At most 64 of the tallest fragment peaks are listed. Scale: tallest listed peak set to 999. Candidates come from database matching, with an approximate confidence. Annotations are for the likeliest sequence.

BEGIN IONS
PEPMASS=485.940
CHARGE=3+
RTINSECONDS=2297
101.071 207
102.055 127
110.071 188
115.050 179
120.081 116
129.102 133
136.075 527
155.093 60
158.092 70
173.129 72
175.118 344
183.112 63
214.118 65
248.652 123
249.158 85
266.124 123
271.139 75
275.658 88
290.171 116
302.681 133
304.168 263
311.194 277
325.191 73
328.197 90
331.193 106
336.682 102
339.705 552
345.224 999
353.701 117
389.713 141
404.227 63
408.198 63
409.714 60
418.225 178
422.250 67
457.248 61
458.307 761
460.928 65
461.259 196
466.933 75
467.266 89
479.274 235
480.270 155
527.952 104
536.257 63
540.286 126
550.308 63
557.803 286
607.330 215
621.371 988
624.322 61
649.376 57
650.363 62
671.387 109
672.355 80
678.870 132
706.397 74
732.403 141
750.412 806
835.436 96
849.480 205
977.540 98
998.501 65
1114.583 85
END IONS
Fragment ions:
y1	175.12
y3	345.22
y4	458.31
y5	621.37
y6	750.41
y7	849.48
y8	977.54
y9^2	557.80
y10^2	678.87
b3	479.27
b4	607.33
b4^2	304.17
b5	706.40
b5^2	353.70
b6	835.44
b6^2	418.23
b7	998.50
y1-NH3	158.09
y3-NH3	328.20
y6-H2O	732.40
b3-H2O	461.26
b6-NH3^2	409.71
internal HQ	266.12
imm. Q	101.07
imm. E	102.06
imm. H	110.07
imm. Y	136.08
Shortlist:
  VK(+114.04)HQVEYLGLR - firm
PTMs: a diglycine remnant of ubiquitin on K2
Elemental formula: C65H106N20O18
Calculated mass: 1454.7994 Da
Bonds covered: 9 of 10
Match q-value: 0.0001
Protein match: Unconventional myosin-If (Myo1f, P70248)
Protein positions: 601-611
Measured neutral mass: 1454.798 Da
Order taken from the database: G9-L10

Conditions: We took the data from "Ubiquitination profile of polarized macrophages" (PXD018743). The biological source of the sample is Mus musculus. The proteins were cleaved with trypsin. The measurements used Q Exactive as the mass spectrometer and HCD for fragmentation.